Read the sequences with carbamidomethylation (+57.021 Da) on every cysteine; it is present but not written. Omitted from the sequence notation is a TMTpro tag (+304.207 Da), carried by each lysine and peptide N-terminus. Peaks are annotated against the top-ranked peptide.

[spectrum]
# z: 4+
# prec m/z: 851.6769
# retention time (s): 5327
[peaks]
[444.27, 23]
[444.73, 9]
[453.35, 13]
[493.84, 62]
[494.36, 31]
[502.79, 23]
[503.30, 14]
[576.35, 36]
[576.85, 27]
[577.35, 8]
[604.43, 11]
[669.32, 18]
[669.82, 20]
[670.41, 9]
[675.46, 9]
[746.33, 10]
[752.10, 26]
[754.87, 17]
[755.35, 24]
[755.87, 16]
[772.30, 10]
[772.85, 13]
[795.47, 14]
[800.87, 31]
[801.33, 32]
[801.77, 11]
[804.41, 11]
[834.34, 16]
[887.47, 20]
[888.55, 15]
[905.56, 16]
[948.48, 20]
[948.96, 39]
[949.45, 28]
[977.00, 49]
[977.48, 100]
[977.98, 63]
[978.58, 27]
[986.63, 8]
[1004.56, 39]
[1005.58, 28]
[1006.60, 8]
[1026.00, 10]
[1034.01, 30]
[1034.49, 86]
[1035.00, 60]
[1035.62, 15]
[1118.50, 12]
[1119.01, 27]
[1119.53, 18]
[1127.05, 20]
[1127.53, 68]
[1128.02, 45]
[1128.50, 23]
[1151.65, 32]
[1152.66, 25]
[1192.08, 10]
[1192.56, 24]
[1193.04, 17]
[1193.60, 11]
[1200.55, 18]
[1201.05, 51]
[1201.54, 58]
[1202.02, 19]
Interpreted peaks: a3 at 576.35, b3 at 604.43, b4 at 675.46, y15^2+ at 772.85, y23^3+ at 800.87, b5 at 804.41, b6-H2O at 887.47, b6 at 905.56, y19^2+ at 948.96, y20^2+ at 977.00, b7-H2O at 986.63, b7 at 1004.56, b7 13C at 1005.58, y21^2+ at 1034.49, y22^2+ at 1127.53, b8 at 1151.65, b8 13C at 1152.66, y23^2+ at 1201.05
Candidate sequences:
- IADAETVFWNGPVGVAEHPDYAN[Deamidated]GTAAVAR [0.65]
Neutral mass: 3402.678 Da

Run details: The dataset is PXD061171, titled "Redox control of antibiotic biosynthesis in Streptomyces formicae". The sample analysed here came from Streptomyces formicae. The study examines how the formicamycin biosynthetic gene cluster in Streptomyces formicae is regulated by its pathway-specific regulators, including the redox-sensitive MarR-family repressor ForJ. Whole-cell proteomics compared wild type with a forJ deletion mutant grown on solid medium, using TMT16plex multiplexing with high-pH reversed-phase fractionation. The sample: material: whole-cell biomass; medium: SFM agar; time: 5 days growth. The protease here was trypsin. The spectra come from Orbitrap Eclipse, and fragmentation was by CID. MS2 resolution: low (0.5 m/z tolerance).